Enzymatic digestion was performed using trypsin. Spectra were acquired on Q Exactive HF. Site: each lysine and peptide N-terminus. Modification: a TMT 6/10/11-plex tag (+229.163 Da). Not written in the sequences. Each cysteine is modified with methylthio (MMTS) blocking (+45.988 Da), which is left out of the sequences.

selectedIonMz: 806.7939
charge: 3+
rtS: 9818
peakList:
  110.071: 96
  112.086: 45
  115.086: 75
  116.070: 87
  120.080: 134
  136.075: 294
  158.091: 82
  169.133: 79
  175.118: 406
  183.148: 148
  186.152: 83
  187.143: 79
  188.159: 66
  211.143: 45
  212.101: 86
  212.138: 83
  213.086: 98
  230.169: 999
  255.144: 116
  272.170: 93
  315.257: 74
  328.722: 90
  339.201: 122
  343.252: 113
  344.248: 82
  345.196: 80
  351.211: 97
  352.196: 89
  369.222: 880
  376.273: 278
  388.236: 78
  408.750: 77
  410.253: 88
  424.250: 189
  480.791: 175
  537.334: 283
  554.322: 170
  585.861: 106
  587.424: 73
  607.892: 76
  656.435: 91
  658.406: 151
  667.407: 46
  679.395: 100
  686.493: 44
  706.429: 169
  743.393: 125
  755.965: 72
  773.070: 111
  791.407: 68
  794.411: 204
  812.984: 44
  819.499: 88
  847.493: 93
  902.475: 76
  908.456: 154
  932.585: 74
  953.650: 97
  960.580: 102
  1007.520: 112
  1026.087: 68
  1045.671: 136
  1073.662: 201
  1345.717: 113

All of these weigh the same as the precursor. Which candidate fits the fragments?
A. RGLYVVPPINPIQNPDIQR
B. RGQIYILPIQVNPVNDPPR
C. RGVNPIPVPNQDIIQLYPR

Option B, RGQIYILPIQVNPVNDPPR.

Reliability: 0.99
Peak annotations: tag ion at 230.17; y_3 at 369.22; y_1 at 175.12; imm. Y at 136.08; b_7(2+) at 537.33; y_7 at 794.41; b_7 at 1073.66; b_5(2+) at 424.25; b_6(2+) at 480.79; b_3-NH3 at 554.32; b_10(2+) at 706.43; y_8 at 908.46; int. LP-CO at 183.15; a_7 at 1045.67; int. PIQ at 339.20; y_2-NH3 at 255.14; y_12 at 1345.72; y_9 at 1007.52; b_8(2+) at 585.86; b_6 at 960.58; int. DP at 213.09; y_3-H2O at 351.21; y_2 at 272.17; b_5 at 847.49; y_3-NH3 at 352.20; a_5 at 819.50; int. NP at 212.10; y_1-NH3 at 158.09; a_6 at 932.59; b_11(2+) at 755.97; b_4-NH3 at 667.41; int. LP at 211.14; imm. R-NH3 at 112.09; b_12(2+) at 812.98